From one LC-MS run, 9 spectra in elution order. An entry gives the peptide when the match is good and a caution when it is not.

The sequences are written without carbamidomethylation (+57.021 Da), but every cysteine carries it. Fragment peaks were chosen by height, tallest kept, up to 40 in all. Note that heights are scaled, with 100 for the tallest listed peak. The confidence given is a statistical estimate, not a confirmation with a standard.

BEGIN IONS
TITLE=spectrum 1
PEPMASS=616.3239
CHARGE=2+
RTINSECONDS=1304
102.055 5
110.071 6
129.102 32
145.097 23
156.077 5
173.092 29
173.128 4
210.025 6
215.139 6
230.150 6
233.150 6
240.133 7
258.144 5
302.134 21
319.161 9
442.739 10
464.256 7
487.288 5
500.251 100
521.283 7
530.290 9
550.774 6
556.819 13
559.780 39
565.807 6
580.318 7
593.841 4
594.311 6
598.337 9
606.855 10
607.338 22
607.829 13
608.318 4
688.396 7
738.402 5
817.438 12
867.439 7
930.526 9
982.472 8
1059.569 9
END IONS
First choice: TAELEELASIR
Confidence: low
Not ruled out: TAEIEKIQKGD [low]
Interpreted peaks under the best match: {"173.092": "b2", "145.097": "a2", "302.134": "b3", "817.438": "y7", "930.526": "y8", "1059.569": "y9", "530.290": "y9++", "688.396": "y6", "521.283": "y9-H2O++", "565.807": "y10++", "102.055": "immonium E"}

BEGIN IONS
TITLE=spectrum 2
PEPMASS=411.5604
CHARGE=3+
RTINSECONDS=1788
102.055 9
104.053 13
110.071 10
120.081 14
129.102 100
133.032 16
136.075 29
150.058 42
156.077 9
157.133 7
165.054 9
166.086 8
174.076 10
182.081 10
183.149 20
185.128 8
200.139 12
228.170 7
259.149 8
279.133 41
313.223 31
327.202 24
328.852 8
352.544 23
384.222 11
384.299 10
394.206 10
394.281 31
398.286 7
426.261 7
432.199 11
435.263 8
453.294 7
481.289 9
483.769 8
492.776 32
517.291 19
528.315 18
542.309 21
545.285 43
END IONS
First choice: RLKVDKEDVM
Confidence: fairly high
Not ruled out: none close
Interpreted peaks: {"150.058": "y1", "279.133": "y7+++", "492.776": "b8++", "542.309": "b9++", "104.053": "immonium M", "102.055": "immonium E", "435.263": "b7++", "483.769": "b8-H2O++", "398.286": "b3", "426.261": "b7-H2O++"}

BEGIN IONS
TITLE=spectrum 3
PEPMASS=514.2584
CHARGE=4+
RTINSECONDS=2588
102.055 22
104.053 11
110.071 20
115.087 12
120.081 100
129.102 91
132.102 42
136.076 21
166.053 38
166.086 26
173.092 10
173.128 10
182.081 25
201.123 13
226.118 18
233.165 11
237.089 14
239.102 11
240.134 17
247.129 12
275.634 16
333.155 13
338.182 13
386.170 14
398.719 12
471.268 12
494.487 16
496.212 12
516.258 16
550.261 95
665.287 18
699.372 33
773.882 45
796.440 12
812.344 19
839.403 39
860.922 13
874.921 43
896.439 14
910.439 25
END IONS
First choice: KQQNKEDEKIFDPDRY picked at isotope +1
Confidence: fairly high
Not ruled out: none close
Interpreted peaks: {"120.081": "b2-H2O++", "550.261": "y4", "182.081": "y1", "102.055": "immonium E", "136.076": "immonium Y", "665.287": "y5", "240.134": "b2-NH3", "275.634": "y4++", "338.182": "y2"}

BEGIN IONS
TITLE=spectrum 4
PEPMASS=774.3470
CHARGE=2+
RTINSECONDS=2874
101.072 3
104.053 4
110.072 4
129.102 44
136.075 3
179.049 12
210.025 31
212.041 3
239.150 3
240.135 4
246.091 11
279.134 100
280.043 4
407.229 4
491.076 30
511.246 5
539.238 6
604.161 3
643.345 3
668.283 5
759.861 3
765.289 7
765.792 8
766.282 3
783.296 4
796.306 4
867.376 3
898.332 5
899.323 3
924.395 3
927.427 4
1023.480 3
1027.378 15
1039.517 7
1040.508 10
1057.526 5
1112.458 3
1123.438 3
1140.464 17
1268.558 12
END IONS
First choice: MNVGHEDDELKPY picked at isotope +1
Confidence: high
Not ruled out: none close
Interpreted peaks: {"279.134": "y2", "1140.464": "b10", "1027.378": "b9", "1268.558": "b11", "246.091": "b2", "539.238": "b5", "668.283": "b6", "511.246": "a5", "898.332": "b8", "407.229": "y3", "104.053": "immonium M", "110.072": "immonium H", "1123.438": "b10-NH3", "766.282": "b7-NH3", "136.075": "immonium Y"}

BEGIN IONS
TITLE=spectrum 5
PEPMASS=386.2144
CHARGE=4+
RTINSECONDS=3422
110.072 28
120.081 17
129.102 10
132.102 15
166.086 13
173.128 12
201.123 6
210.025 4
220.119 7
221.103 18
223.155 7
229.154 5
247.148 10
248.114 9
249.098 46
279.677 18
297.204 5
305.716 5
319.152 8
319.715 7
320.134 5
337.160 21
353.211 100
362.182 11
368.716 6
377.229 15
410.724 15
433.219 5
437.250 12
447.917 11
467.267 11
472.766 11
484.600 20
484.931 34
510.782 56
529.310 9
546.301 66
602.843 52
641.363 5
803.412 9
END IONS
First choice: AQHIASIDGRRGLF picked at isotope +1
Confidence: high
Not ruled out: none close
Interpreted peaks: {"353.211": "y6++", "546.301": "y10++", "510.782": "y9++", "602.843": "y11++", "110.072": "immonium H", "337.160": "b3", "120.081": "immonium F", "410.724": "y7++", "166.086": "y1", "173.128": "int SI-CO", "467.267": "y8++", "447.917": "y12+++", "803.412": "y7-NH3", "319.152": "b3-H2O", "201.123": "int SI", "320.134": "b3-NH3", "433.219": "b4-NH3"}

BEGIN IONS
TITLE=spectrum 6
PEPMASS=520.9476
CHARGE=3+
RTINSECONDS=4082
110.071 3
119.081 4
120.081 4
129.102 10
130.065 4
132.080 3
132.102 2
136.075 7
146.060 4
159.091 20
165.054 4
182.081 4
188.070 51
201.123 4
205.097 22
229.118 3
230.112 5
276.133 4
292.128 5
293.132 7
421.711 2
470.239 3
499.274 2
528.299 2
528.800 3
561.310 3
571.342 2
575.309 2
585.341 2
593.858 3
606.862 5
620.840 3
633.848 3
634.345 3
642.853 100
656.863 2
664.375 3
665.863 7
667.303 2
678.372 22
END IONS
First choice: TQIGRSVRGTLDAW picked at isotope +1
Confidence: fairly high
Not ruled out: none close
Interpreted peaks: {"642.853": "b12++", "205.097": "y1", "678.372": "b13++", "159.091": "immonium W", "665.863": "y12++", "230.112": "b2", "201.123": "int LD-CO", "276.133": "y2", "634.345": "b12-NH3++", "633.848": "b12-H2O++", "528.800": "b10++", "229.118": "int LD", "585.341": "b11++", "656.863": "y12-H2O++"}

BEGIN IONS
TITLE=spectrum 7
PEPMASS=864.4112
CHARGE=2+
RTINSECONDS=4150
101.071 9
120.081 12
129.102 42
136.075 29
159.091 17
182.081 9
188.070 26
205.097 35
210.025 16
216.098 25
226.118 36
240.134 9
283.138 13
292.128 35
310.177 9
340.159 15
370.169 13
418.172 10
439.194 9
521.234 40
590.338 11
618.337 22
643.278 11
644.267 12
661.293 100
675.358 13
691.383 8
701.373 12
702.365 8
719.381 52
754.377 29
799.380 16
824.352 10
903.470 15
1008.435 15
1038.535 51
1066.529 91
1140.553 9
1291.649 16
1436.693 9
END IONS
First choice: YRQGITPSYPQGSSW picked at isotope +1
Confidence: high
Not ruled out: none close
Interpreted peaks: {"661.293": "y6", "1066.529": "b9", "719.381": "b6", "1038.535": "a9", "226.118": "int PQ", "205.097": "y1", "292.128": "y2", "136.075": "immonium Y", "618.337": "b5", "159.091": "immonium W", "1291.649": "b11", "903.470": "b8", "1008.435": "y9", "370.169": "int PQGS", "283.138": "int PQG", "701.373": "b6-H2O", "644.267": "y6-NH3", "643.278": "y6-H2O", "590.338": "a5", "418.172": "y4-H2O", "824.352": "y7", "101.071": "immonium Q", "702.365": "b6-NH3", "691.383": "a6"}

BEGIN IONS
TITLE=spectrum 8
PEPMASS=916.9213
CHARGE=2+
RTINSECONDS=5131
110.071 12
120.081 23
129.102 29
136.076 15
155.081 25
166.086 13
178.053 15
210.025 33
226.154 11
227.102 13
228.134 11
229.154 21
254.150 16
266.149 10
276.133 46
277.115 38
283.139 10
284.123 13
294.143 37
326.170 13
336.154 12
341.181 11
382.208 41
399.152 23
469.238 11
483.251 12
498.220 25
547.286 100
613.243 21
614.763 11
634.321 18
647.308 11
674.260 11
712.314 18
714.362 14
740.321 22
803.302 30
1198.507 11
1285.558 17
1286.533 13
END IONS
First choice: SPTDSGEEPGQLSPGVQF picked at isotope +1
Confidence: fairly high
Not ruled out: none close
Interpreted peaks: {"547.286": "y5", "276.133": "y2-H2O", "382.208": "int PGVQ", "277.115": "y2-NH3", "294.143": "y2", "803.302": "b8", "120.081": "immonium F", "634.321": "y6", "1285.558": "b13", "254.150": "int PGV", "166.086": "y1", "284.123": "int EPG", "483.251": "int PGQLS", "341.181": "int SPGV", "1198.507": "b12", "674.260": "b7", "283.139": "int PGQ"}

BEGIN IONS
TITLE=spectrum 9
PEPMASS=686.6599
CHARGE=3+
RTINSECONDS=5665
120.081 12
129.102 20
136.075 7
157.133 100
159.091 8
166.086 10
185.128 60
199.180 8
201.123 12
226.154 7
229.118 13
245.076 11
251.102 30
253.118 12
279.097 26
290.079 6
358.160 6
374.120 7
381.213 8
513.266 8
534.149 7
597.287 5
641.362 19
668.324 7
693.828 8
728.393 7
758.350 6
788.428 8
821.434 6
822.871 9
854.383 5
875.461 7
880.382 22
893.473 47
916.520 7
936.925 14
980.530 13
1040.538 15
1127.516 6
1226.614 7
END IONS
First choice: ALLDEECWFPKATDKSF picked at isotope +1
Confidence: high
Not ruled out: none close
Interpreted peaks: {"157.133": "a2", "185.128": "b2", "893.473": "y8", "880.382": "y14++", "641.362": "int PKATDK", "1040.538": "y9", "936.925": "y15++", "229.118": "int LD", "253.118": "y2", "201.123": "int LD-CO", "120.081": "immonium F", "245.076": "int DE", "166.086": "y1", "822.871": "y13++", "693.828": "y11++", "159.091": "immonium W", "513.266": "int PKATD", "381.213": "y3", "374.120": "int DEE", "1226.614": "y10", "668.324": "y6", "534.149": "int DEEC", "226.154": "int PK", "875.461": "y8-H2O", "358.160": "int LDE", "758.350": "y12++", "290.079": "int EC", "597.287": "y5"}

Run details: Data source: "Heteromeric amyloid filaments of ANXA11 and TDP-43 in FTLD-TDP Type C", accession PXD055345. In terms of species, the sample is from Homo sapiens. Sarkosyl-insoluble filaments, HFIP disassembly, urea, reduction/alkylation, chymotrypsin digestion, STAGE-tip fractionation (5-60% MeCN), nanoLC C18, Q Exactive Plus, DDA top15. Experimental condition: material: prefrontal cortex, sarkosyl-insoluble filament extract; clinical group: FTLD-TDP type C; extract: sarkosyl-insoluble, chymotrypsin digest; fraction: 1. The proteins underwent chymotrypsin digestion. Data were collected with HCD fragmentation on Q Exactive Plus.